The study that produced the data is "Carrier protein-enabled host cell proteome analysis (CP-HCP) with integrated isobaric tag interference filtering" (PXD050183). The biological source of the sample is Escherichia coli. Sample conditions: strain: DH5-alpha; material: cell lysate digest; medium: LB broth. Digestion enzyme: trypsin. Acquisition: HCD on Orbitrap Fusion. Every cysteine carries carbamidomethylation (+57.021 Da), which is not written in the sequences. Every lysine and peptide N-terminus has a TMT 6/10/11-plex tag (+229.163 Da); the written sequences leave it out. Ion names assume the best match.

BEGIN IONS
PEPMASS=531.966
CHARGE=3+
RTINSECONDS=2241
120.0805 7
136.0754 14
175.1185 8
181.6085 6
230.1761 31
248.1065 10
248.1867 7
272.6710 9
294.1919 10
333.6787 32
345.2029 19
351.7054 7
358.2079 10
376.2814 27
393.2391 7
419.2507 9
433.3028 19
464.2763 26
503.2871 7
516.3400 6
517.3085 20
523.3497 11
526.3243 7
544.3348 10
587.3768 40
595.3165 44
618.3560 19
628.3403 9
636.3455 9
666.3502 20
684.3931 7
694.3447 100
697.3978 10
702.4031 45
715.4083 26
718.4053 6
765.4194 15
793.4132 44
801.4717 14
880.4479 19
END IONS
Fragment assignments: 376.2814 is y1; 433.3028 is y2; 516.3400 is y3; 587.3768 is y4; 294.1919 is y4^2; 702.4031 is y5; 351.7054 is y5^2; 801.4717 is y6; 345.2029 is b1; 694.3447 is b3; 793.4132 is b4; 684.3931 is y5-H2O; 503.2871 is a2; 666.3502 is a3; 765.4194 is a4; 136.0754 is imm Y
Candidates, best first:
* DWYVVDAT[Dehydrated]GK (confidence 90%)
Modifications: dehydration on T8 | Elemental formula: C69[13C]8H114N14[15N]2O20 | Monoisotopic mass: 1592.8604 Da | Intensity explained: 53% | Protein: Large ribosomal subunit protein uL13 (rplM, P0AA12) | Stretches of unproven order: W2-Y3